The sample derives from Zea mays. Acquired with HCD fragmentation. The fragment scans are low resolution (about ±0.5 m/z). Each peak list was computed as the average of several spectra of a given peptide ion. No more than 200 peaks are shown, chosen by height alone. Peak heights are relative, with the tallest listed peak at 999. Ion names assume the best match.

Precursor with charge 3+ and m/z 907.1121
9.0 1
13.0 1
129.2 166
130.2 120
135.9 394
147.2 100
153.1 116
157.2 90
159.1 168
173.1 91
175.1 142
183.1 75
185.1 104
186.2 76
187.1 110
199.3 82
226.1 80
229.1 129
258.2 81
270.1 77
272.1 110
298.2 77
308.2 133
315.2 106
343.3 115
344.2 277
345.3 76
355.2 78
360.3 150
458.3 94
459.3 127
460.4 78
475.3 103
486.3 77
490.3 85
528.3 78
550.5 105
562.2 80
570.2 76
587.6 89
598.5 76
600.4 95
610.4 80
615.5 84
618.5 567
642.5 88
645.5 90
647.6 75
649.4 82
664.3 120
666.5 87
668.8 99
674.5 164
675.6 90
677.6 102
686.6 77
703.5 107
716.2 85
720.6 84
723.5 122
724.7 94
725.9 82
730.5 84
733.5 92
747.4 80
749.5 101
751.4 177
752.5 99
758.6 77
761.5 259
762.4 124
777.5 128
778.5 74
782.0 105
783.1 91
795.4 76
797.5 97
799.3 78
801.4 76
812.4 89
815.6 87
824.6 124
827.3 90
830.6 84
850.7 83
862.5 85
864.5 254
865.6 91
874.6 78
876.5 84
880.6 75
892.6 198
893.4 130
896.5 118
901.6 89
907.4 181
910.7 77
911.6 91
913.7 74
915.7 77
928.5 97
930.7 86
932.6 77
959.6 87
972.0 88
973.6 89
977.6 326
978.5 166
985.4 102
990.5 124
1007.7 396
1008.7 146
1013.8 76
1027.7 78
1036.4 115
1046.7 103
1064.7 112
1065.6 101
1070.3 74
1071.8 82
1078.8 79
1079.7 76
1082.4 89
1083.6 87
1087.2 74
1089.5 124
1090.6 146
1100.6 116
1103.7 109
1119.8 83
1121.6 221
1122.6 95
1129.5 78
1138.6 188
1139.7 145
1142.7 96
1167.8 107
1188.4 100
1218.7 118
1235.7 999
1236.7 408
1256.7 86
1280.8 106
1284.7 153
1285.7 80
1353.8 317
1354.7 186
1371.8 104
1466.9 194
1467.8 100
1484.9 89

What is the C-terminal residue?
Lysine [K].

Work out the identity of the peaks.
mz,ion
129.2,y1-H2O
147.2,y1
159.1,imm. W
173.1,b2
272.1,b3
343.3,y3-NH3
360.3,y3
458.3,b4
459.3,y4
618.5,y11 2+
674.5,y6
675.6,y6 isotope
677.6,b13-H2O 2+
686.6,b13 2+
751.4,b7
752.5,b7 isotope
761.5,y7
762.4,y7 isotope
864.5,b8
865.6,b8 isotope
874.6,y8-H2O
892.6,y8
893.4,y8 isotope
928.5,y17 2+
959.6,b9-H2O
977.6,b9
978.5,b9 isotope
990.5,y9-NH3
1007.7,y9
1008.7,y9 isotope
1046.7,b10-H2O
1064.7,b10
1121.6,b11 or y10-NH3
1138.6,y10
1139.7,y10 isotope
1235.7,y11
1236.7,y11 isotope
1284.7,b12
1285.7,b12 isotope
1353.8,b13-H2O
1354.7,b13-H2O isotope
1371.8,b13
1484.9,b14

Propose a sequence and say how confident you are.
DGVWVGHLLSGYSLPMDMSSQVNVK, 99%

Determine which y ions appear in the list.
y1, y3, y4, y6, y7, y8, y9, y10, y11 and y17.